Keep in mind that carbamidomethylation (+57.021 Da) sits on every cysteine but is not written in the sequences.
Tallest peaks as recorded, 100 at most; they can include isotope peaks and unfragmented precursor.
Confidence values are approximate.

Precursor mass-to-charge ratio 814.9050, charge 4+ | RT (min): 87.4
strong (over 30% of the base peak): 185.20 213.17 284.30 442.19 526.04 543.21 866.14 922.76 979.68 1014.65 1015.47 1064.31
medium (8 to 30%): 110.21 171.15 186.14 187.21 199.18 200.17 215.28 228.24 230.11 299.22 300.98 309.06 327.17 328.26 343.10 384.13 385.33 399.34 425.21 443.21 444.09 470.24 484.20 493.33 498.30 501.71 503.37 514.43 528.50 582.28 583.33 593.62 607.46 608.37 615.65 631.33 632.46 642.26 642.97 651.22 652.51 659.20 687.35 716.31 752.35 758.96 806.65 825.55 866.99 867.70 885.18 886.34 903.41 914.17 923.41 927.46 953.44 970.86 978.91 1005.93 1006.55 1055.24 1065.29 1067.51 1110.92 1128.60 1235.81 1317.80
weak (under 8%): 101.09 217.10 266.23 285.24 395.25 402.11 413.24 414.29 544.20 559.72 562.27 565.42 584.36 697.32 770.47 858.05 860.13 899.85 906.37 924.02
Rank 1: (+26)-DANDTGSTDVQVALLTAQINHLQGHFAEHK
Reliability: 80%
Explained peaks: 110.21 [immonium H], 185.20 [a2], 213.17 [b2], 266.23 [y2-H2O], 284.30 [y2], 299.22 [a3], 327.17 [b3], 395.25 [y3-H2O], 413.24 [y3], 414.29 [a4], 425.21 [b4-NH3], 442.19 [b4], 484.20 [y4], 543.21 [b5], 544.20 [b5+i], 582.28 [b6-H2O], 631.33 [y5], 687.35 [b7], 770.47 [b8-H2O], 825.55 [y7], 866.14 [y15^2], 886.34 [b9-NH3], 903.41 [b9], 922.76 [y16^2], 953.44 [y8], 1014.65 [y18^2], 1064.31 [y19^2], 1317.80 [y11]

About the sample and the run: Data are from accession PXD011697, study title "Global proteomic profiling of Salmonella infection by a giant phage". Origin (species): Salmonella phage SPN3US. Experimental condition: material: cells; medium: M9CA medium with glucose. Peptides were produced with trypsin as the protease. MS/MS acquired on Orbitrap Fusion Lumos. Fragment masses are of low resolution, good to about 0.5 m/z.